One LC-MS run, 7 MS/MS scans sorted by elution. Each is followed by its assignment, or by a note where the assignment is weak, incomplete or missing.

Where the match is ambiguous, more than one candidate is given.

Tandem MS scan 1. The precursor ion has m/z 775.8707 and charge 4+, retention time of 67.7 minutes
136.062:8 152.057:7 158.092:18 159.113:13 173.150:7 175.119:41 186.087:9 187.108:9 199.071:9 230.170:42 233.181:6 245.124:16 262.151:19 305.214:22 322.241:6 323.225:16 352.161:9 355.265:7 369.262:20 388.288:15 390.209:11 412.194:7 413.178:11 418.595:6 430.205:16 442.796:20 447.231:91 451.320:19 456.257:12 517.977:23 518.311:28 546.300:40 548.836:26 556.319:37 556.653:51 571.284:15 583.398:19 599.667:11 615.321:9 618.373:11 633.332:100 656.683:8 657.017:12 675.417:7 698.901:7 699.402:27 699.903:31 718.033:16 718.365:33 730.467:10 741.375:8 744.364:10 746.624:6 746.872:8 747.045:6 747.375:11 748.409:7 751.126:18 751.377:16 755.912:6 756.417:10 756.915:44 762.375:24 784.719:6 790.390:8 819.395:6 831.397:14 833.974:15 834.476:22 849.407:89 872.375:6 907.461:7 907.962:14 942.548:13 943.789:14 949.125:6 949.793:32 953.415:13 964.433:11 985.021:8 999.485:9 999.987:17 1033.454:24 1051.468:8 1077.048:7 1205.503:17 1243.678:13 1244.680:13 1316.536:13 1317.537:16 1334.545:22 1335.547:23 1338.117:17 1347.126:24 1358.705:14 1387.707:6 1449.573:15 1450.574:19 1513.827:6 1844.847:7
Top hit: (tmtpro)-K(tmtpro)FPDRLADDEGDS(ph)DSESVGQSR with an M+2 precursor - confident, 99%
What each peak is: 633.332 -> y6+ | 447.231 -> y4+ | 849.407 -> y8+ | 556.653 -> b9+++ isotope | 175.119 -> y1+ | 546.300 -> y5+ | 556.319 -> b9+++ | 518.311 -> b8+++ isotope | 548.836 -> b4++ | 762.375 -> y7+ | 1033.454 -> y10-H3PO4+ | 1335.547 -> y13-H3PO4+ isotope | 517.977 -> b8+++ | 305.214 -> tag ion | 834.476 -> b9++ isotope | 1334.545 -> y13-H3PO4+ | 369.262 -> b1++ | 442.796 -> b2++ | 262.151 -> y2+ | 1450.574 -> y14-H3PO4+ isotope | 158.092 -> y1-NH3+ | 1205.503 -> y12-H3PO4+ | 245.124 -> y2-NH3+ | 430.205 -> y4-NH3+ | 1449.573 -> y14-H3PO4+ | 833.974 -> b9++ | 831.397 -> y8-H2O+ | 159.113 -> internal-SV-CO | 456.257 -> internal-DRLA | 657.017 -> b12+++ isotope | 618.373 -> b5-NH3++ | 390.209 -> y3+ | 964.433 -> y9+ | 744.364 -> y7-H2O+ | 186.087 -> internal-GQ | 187.108 -> internal-SV | 615.321 -> y6-H2O+ | 656.683 -> b12+++

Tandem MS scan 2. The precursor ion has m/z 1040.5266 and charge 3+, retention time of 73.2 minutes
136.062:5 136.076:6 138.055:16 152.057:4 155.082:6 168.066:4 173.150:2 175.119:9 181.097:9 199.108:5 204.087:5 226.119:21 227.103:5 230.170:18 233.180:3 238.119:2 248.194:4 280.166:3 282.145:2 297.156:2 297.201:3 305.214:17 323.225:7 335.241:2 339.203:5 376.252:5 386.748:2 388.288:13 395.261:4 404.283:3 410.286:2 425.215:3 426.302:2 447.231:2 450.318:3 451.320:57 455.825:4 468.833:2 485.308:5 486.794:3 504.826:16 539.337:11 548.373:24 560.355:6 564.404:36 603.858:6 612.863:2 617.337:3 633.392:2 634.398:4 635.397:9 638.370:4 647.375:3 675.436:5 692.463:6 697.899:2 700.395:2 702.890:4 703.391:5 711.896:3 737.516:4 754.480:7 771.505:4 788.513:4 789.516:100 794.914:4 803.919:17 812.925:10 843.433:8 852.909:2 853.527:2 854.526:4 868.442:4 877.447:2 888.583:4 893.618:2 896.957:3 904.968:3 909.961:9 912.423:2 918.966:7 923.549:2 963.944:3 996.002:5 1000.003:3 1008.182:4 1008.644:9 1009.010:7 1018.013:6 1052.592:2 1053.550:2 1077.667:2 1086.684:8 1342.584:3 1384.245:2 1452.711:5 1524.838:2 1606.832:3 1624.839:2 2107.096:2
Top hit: (tmtpro)-K(tmtpro)RDS(ph)ESESDET(ph)PTVPQLK(tmtpro) with an M+1 precursor - fairly confident, 90%
What each peak is: 789.516 -> y4+ | 451.320 -> y1+ | 564.404 -> y2+ | 226.119 -> internal-PQ | 305.214 -> tag ion | 504.826 -> b3++ | 539.337 -> b4-H3PO4++ | 812.925 -> b9-H3PO4++ | 181.097 -> internal-PT-H2O | 1008.644 -> b3+ | 1086.684 -> y7+ | 692.463 -> y3+ | 603.858 -> b5-H3PO4++ | 339.203 -> internal-PQL | 675.436 -> y3-NH3+ | 199.108 -> internal-PT | 737.516 -> b1+ | 888.583 -> y5+ | 771.505 -> y4-H2O+ | 395.261 -> y4++ | 711.896 -> b7-H3PO4++ | 963.944 -> y14-NH3++ | 647.375 -> b6-H3PO4++ | 877.447 -> b10-H3PO4++ | 386.748 -> y4-NH3++ | 852.909 -> b9-H2O++ | 893.618 -> b2+ | 1077.667 -> b4-H3PO4+ | 1624.839 -> b9-H3PO4+

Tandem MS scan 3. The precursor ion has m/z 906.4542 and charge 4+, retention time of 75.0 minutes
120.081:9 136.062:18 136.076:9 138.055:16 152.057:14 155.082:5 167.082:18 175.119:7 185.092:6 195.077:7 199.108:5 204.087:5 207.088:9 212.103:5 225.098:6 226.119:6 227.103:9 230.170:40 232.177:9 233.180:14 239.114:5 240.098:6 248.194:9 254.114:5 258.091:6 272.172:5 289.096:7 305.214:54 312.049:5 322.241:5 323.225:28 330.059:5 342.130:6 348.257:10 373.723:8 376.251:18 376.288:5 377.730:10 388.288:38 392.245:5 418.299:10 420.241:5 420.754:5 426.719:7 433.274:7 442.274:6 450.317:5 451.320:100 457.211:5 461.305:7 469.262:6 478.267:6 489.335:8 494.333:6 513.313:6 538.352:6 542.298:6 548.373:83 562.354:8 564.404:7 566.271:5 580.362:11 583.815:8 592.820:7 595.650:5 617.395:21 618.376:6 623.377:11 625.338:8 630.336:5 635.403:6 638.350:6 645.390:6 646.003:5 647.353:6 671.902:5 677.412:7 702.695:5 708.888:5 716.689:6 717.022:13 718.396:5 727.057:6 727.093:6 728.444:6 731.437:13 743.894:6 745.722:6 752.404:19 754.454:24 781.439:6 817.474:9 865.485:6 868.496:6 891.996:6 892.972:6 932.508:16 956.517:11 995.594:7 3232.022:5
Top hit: (tmtpro)-AIQNHSQT(ph)HLSPTTC(cam)QGIAVLQHS(ph)PK(tmtpro) with an M+1 precursor - tentative, 50% / (tmtpro)-AIQNHSQTHLS(ph)PTTC(cam)QGIAVLQHS(ph)PK(tmtpro) with an M+1 precursor - doubtful, 25% / (tmtpro)-AIQNHS(ph)QTHLSPTTC(cam)QGIAVLQHS(ph)PK(tmtpro) with an M+1 precursor - doubtful, 15%
The peaks do not settle the modification site.
What each peak is, assuming the first: 451.320 -> y1+ | 548.373 -> y2+ | 305.214 -> tag ion | 754.454 -> y4-H3PO4+ | 617.395 -> b3+ | 752.404 -> b11-H3PO4++ | 376.251 -> b1+ | 731.437 -> b4+ | 348.257 -> a1+ | 377.730 -> y4-H3PO4++ | 583.815 -> b8-H3PO4++ | 489.335 -> b2+ | 426.719 -> y4++ | 995.594 -> y6-H3PO4+ | 469.262 -> b6-H2O++ | 478.267 -> b6++ | 868.496 -> b5+ | 542.298 -> b7++ | 708.888 -> b10-H3PO4++

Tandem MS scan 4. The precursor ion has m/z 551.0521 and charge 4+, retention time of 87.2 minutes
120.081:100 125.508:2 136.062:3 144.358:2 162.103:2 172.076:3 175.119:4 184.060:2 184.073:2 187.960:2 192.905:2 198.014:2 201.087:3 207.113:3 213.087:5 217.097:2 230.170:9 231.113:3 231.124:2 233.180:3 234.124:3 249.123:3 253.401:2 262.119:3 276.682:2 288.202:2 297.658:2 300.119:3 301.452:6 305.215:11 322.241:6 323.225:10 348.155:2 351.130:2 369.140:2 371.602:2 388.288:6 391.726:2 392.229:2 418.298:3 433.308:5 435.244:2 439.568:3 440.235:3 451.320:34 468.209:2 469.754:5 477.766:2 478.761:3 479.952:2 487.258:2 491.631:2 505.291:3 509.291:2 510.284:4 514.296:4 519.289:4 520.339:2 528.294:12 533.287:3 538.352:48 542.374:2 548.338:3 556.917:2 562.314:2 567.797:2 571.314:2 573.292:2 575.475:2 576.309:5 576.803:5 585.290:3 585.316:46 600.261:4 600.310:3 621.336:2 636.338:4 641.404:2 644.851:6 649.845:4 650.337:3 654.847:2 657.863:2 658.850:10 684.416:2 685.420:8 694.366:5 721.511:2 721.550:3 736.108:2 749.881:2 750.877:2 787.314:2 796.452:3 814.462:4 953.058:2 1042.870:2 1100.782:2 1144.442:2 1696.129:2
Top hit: (tmtpro)-KHPDSSVNFAEFSK(tmtpro) - leaning, 80% / K(tmtpro)HPDSSVNFAEFSK(tmtpro) - doubtful, 20%
The peaks do not settle the modification site.
What each peak is, assuming the first: 120.081 -> immonium F | 538.352 -> y2+ | 585.316 -> b8++ | 451.320 -> y1+ | 528.294 -> b7++ | 305.215 -> tag ion | 658.850 -> b9++ | 685.420 -> y3+ | 576.803 -> b8-NH3++ | 433.308 -> b1+ | 694.366 -> b10++ | 213.087 -> internal-PD | 469.754 -> b6-H2O++ | 576.309 -> b8-H2O++ | 649.845 -> b9-H2O++ | 519.289 -> b7-H2O++ | 600.261 -> internal-PDSSVN | 814.462 -> y4+ | 650.337 -> b9-NH3++ | 439.568 -> b9+++ | 478.761 -> b6++ | 300.119 -> internal-PDS | 201.087 -> internal-AE | 796.452 -> y4-H2O+ | 262.119 -> internal-NF | 234.124 -> internal-NF-CO | 276.682 -> b2-H2O++ | 435.244 -> b5++ | 542.374 -> a2+ | 392.229 -> b4++ isotope | 348.155 -> internal-FAE | 391.726 -> b4++ | 749.881 -> b11-H2O++ | 520.339 -> y2-H2O+

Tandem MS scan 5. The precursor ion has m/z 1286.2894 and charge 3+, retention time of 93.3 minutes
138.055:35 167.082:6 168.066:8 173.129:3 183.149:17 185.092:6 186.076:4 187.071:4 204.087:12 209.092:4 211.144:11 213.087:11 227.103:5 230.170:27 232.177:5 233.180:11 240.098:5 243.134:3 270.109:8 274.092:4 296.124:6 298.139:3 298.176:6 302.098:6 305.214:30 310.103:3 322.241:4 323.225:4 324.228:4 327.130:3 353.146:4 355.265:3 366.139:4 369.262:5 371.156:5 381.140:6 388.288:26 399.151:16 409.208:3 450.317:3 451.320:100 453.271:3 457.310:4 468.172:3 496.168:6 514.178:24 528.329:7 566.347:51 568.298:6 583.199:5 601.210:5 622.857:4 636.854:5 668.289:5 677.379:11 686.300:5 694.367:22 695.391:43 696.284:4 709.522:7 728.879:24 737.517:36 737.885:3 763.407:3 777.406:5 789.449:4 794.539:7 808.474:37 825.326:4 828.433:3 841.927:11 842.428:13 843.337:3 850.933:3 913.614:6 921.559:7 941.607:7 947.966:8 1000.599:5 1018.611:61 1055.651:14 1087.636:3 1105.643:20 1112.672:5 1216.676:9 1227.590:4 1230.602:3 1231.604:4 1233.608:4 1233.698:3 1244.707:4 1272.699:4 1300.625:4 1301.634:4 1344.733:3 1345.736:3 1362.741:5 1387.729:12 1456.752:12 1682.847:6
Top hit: (tmtpro)-K(tmtpro)GFNGC(cam)DS(ph)PEPDGEDSLEQSPLLEDK(tmtpro) with an M+1 precursor - confident, 99%
What each peak is: 451.320 -> y1+ | 1018.611 -> y6+ | 566.347 -> y2+ | 695.391 -> y3+ | 808.474 -> y4+ | 737.517 -> b1+ | 305.214 -> tag ion | 514.178 -> internal-PDGED | 728.879 -> b8-H3PO4++ | 694.367 -> b7++ | 1105.643 -> y7+ | 183.149 -> internal-PL-CO | 399.151 -> internal-EPDG | 1055.651 -> b4+ | 842.428 -> b10-H3PO4++ isotope | 1387.729 -> b7+ | 1456.752 -> b8-H3PO4+ | 211.144 -> internal-PL | 841.927 -> b10-H3PO4++ | 213.087 -> internal-PD | 677.379 -> y3-H2O+ | 1216.676 -> y8-NH3+ | 947.966 -> b12-H3PO4++ | 270.109 -> internal-PDG | 941.607 -> b3+ | 709.522 -> a1+ | 921.559 -> y5+ | 528.329 -> b4++ | 794.539 -> b2+ | 913.614 -> a3+ | 167.082 -> internal-SP-H2O | 568.298 -> internal-PLLED | 185.092 -> internal-SP | 302.098 -> internal-DGE | 298.176 -> internal-SPL | 1682.847 -> b10-H3PO4+ | 227.103 -> internal-PE | 601.210 -> internal-PDGEDS | 636.854 -> b6++ | 777.406 -> b9-H3PO4++ | 369.262 -> b1++ | 1362.741 -> y9+ | 1000.599 -> y6-H2O+ | 1112.672 -> b5+ | 1272.699 -> b6+ | 209.092 -> internal-PE-H2O | 324.228 -> internal-PLL | 1244.707 -> a6+ | 187.071 -> internal-GE | 243.134 -> internal-LE | 1345.736 -> y9-H2O+ isotope | 1344.733 -> y9-H2O+ | 1233.698 -> y8+ | 453.271 -> internal-PLLE | 1087.636 -> y7-H2O+

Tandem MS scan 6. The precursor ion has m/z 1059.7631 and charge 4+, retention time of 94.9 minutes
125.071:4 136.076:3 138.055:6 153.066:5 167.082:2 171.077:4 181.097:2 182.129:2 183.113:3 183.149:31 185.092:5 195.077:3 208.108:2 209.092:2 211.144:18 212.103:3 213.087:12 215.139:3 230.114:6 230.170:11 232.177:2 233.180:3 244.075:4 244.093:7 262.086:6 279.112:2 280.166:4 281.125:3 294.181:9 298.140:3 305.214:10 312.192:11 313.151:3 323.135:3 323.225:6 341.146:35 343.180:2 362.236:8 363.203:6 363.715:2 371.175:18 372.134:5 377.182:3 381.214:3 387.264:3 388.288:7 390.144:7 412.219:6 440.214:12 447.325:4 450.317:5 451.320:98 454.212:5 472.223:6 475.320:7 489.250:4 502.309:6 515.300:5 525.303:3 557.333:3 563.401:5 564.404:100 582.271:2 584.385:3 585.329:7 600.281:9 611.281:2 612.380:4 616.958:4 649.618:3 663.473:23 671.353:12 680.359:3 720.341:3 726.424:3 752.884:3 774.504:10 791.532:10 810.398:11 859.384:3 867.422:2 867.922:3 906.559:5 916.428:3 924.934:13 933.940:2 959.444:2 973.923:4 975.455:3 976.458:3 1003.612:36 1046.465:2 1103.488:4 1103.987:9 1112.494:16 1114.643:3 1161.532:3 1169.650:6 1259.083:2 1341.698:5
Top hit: (tmtpro)-GIHNFRAS(ph)GDYDNDC(cam)TNPITPLC(cam)TQPDQVIK(tmtpro) with an M+1 precursor - confident, 99%
What each peak is: 564.404 -> y2+ | 451.320 -> y1+ | 1003.612 -> y6+ | 341.146 -> internal-QPD | 183.149 -> internal-PI-CO | 663.473 -> y3+ | 371.175 -> internal-PLC(cam) | 211.144 -> internal-PI | 1112.494 -> b17-H3PO4++ | 924.934 -> b14-H3PO4++ | 671.353 -> b10-H3PO4++ | 440.214 -> internal-PDQV | 213.087 -> internal-PD | 810.398 -> b12-H3PO4++ | 312.192 -> internal-PIT | 305.214 -> tag ion | 791.532 -> y4+ | 774.504 -> y4-NH3+ | 294.181 -> internal-PIT-H2O | 600.281 -> internal-PLC(cam)TQ | 362.236 -> b1+ | 475.320 -> b2+ | 585.329 -> b8-H3PO4++ | 244.093 -> internal-DQ | 390.144 -> internal-C(cam)TQ | 262.086 -> internal-C(cam)T | 1169.650 -> b8-H3PO4+ | 230.114 -> internal-TQ | 502.309 -> y6++ | 472.223 -> internal-TPLC(cam) | 185.092 -> internal-PD-CO | 372.134 -> internal-C(cam)TQ-H2O | 1341.698 -> b10-H3PO4+ | 906.559 -> y5+ | 515.300 -> b6++ | 973.923 -> b14++ | 612.380 -> b3+ | 447.325 -> a2+ | 244.075 -> internal-C(cam)T-H2O | 215.139 -> internal-IT | 313.151 -> internal-TNP | 649.618 -> b14+++ | 867.922 -> b13-H3PO4++ isotope | 212.103 -> internal-NP | 859.384 -> b12++ | 726.424 -> b4+ | 557.333 -> y7-H2O++ | 136.076 -> immonium Y | 720.341 -> b10++ | 1114.643 -> y7-NH3+ | 752.884 -> b11-H3PO4++ | 584.385 -> a3+ | 611.281 -> b13+++ | 363.715 -> b4++ | 867.422 -> b13-H3PO4++

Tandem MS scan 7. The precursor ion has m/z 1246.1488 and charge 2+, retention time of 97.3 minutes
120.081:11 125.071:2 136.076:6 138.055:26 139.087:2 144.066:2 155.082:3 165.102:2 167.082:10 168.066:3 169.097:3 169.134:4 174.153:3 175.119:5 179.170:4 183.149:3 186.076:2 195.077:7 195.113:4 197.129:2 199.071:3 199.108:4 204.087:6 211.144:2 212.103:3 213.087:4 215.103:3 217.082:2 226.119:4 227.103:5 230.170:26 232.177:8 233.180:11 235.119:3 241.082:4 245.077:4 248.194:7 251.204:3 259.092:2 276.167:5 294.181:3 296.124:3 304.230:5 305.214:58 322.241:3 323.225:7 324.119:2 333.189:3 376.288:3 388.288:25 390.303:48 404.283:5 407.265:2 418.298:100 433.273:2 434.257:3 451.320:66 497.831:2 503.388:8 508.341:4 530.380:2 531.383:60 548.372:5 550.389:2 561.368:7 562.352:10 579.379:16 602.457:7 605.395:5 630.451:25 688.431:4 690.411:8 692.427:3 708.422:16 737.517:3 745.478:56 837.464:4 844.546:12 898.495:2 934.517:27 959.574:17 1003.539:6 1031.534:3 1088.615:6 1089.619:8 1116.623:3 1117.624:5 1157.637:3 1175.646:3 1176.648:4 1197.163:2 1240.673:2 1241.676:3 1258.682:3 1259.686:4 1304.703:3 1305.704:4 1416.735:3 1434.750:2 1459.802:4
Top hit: (tmtpro)-LLVDVDESTLS(ph)PEEQK(tmtpro) with an M+1 precursor - confident, 98%
What each peak is: 418.298 -> b1+ | 451.320 -> y1+ | 531.383 -> b2+ | 305.214 -> tag ion | 745.478 -> b4+ | 390.303 -> a1+ | 934.517 -> y5+ | 630.451 -> b3+ | 959.574 -> b6+ | 708.422 -> y3+ | 579.379 -> y2+ | 844.546 -> b5+ | 562.352 -> y2-NH3+ | 690.411 -> y3-H2O+ | 503.388 -> a2+ | 1089.619 -> b7+ isotope | 561.368 -> y2-H2O+ | 602.457 -> a3+ | 1003.539 -> y6-H3PO4+ | 1088.615 -> b7+ | 1117.624 -> y7-H3PO4+ isotope | 227.103 -> internal-PE | 1259.686 -> b9-H2O+ isotope | 245.077 -> internal-DE | 241.082 -> internal-EE-H2O | 199.108 -> internal-PE-CO | 1176.648 -> b8+ isotope | 1305.704 -> y9-H3PO4+ isotope | 837.464 -> y4+ | 1175.646 -> b8+ | 1258.682 -> b9-H2O+ | 1157.637 -> b8-H2O+ | 1116.623 -> y7-H3PO4+ | 199.071 -> internal-ES-H2O | 1304.703 -> y9-H3PO4+ | 215.103 -> internal-VD | 217.082 -> internal-ES | 259.092 -> internal-EE

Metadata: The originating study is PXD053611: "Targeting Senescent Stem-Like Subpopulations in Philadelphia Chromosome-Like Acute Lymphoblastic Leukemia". Origin (species): Mus musculus. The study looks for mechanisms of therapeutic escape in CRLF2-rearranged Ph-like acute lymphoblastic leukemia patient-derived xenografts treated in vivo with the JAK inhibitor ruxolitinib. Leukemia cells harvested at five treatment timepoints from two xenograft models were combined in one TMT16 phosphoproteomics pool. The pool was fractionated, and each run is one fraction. Peptides were generated by digestion with trypsin. The spectra come from Q Exactive HF, and fragmentation was by HCD.